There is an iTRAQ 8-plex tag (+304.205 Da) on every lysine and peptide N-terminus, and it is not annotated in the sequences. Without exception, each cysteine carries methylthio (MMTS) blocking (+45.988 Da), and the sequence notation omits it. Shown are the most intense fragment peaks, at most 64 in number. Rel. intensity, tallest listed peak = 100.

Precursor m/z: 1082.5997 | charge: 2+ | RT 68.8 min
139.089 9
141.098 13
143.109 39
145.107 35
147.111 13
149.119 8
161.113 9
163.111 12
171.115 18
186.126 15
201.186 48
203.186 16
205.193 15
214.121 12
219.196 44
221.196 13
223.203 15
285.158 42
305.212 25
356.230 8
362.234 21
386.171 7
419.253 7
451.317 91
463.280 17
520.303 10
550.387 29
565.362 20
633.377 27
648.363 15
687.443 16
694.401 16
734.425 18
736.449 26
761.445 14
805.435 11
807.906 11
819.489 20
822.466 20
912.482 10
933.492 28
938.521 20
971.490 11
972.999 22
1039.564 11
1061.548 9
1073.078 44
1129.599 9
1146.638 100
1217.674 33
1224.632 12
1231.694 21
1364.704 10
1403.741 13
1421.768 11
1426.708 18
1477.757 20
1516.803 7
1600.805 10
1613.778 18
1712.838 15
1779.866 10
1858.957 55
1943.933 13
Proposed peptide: GSAQLGDGASESLHVK 99%
Calculated monoisotopic mass: 2163.1745 Da
Error: +4.8 ppm
Matched intensity: 23%
Cleavages seen: 9 of 15
Observed mass: 2163.185 Da
Annotation:
- 305.212: intact tag
- 362.234: b1
- 451.317: y1
- 520.303: b3
- 550.387: y2
- 648.363: b4
- 687.443: y3
- 761.445: b5
- 807.906: b14²⁺
- 933.492: b7
- 1061.548: b9
- 1231.694: y9
- 1403.741: y11
Likely interfering peptide: GTVATGFTANSDGEVK, charge 2, m/z 1081.58; its peaks: b2 463.280, y4 736.449, b7 938.521, b8 1039.564, y9 1224.632, b12 1426.708, y13 1600.805

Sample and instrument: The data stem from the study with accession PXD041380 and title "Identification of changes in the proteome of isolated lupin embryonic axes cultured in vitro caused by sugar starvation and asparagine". Organisms in this study: Lupinus albus and Lupinus mutabilis. Conditions of this sample: material: embryonic axes; time: 96 h in vitro culture; medium: Heller medium. The digestion used trypsin. Tandem mass spectra were obtained on Q Exactive.